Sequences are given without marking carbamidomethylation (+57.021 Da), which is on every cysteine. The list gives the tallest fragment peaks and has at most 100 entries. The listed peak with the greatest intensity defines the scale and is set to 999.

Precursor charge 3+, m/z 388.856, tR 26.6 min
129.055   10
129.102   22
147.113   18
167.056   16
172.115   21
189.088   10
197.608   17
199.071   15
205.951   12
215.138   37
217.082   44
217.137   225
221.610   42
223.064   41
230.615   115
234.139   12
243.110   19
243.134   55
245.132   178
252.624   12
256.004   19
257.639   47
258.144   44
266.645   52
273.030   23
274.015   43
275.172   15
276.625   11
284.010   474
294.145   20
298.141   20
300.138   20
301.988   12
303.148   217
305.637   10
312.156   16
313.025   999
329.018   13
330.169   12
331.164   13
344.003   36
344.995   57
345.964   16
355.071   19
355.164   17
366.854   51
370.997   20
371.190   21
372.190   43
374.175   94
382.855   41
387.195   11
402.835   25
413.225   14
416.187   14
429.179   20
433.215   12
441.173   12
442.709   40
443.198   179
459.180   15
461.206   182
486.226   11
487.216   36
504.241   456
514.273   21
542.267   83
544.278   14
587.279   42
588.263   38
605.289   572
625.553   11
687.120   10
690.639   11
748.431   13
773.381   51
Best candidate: MIESVTDNQK, probability 99%
Modifications: none
Calculated mass: 1163.5492 Da
Explained intensity: 53%
Bond coverage: 7 of 9
Protein: Ubiquitin carboxyl-terminal hydrolase 16 (USP16, Q9Y5T5)
Taxon: Homo sapiens
Neutral mass: 1163.546 Da
Interpreted peaks:
129.102,y1-H2O
147.113,y1
189.088,internal ES-CO
199.071,internal ES-H2O
215.138,internal IE-CO
217.082,internal ES
217.137,a2
243.110,internal NQ
243.134,internal IE
245.132,b2
252.624,y4++
258.144,y2-NH3
275.172,y2
294.145,y5-H2O++
303.148,y5++
312.156,internal IES-H2O
330.169,internal IES
372.190,y3-NH3
374.175,b3
382.855,precursor-H2O+++
387.195,y7-H2O++
433.215,a4
443.198,b4-H2O
461.206,b4
486.226,y4-H2O
487.216,y4-NH3
504.241,y4
542.267,b5-H2O
587.279,y5-H2O
588.263,y5-NH3
605.289,y5
773.381,y7-H2O

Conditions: The sample derives from Homo sapiens. The proteins were cleaved with trypsin. Fragmentation by HCD.